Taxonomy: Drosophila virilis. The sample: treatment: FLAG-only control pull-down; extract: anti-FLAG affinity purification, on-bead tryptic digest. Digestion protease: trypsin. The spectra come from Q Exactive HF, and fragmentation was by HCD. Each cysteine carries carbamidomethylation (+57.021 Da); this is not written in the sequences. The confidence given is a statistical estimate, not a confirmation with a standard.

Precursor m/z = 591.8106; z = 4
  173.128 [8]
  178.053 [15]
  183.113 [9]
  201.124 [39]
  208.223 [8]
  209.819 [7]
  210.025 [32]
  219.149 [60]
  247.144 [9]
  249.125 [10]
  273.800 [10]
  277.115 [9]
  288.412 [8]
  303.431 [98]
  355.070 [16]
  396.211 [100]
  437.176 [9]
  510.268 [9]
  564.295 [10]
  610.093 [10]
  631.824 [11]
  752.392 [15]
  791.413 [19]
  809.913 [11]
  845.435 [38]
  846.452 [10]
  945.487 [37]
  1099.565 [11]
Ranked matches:
- VFEVSLADLQKDIDPERSFR - 90%
Theoretical neutral mass: 2363.2121 Da
Bond coverage: 8 of 19
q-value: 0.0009
From protein: Small ribosomal subunit protein eS1 (RpS3A, B4MEW8)
Position in protein: 66-85
Taxon: Drosophila virilis
Neutral mass: 2363.213 Da
Assignments: 791.413 is y6; 396.211 is y6^2; 510.268 is y8^2 +ID; 631.824 is y10^2 +KD; 752.392 is y12^2 +LQ; 809.913 is y13^2 +D; 845.435 is y14^2 +A; 945.487 is y16^2 +SL; 247.144 is b2 +VF; 219.149 is a2; 173.128 is internal SL-CO; 183.113 is internal SL-H2O; 201.124 is internal SL; 249.125 is internal FE-CO; 277.115 is internal FE